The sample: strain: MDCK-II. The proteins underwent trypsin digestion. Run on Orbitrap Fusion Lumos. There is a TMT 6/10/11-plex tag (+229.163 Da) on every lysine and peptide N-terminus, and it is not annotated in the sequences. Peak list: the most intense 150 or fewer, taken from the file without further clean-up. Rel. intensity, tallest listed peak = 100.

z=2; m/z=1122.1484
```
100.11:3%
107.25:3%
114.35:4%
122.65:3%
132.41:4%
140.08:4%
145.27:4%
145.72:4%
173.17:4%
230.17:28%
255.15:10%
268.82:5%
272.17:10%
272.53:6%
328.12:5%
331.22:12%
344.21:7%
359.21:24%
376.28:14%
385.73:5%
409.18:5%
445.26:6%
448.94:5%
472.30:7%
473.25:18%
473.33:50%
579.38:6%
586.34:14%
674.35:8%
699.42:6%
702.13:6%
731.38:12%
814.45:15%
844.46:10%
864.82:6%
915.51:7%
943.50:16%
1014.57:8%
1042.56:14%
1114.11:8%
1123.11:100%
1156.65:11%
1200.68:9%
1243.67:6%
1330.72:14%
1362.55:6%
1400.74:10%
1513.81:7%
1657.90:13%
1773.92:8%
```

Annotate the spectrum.
230.17 is intact tag, 344.21 is b_1, 376.28 is y_1, 445.26 is a_2, 473.25 is b_2, 473.33 is y_2, 586.34 is b_3, 699.42 is b_4, 814.45 is b_5, 943.50 is b_6, 1014.57 is a_7, 1042.56 is b_7

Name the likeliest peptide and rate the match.
NEILDEVISLSQVTPK
Confidence: high, 99%
Competing matches: none

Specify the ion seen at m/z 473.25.
m/z 473.25 is b_2: the first 2 residues (NE), charge 1+.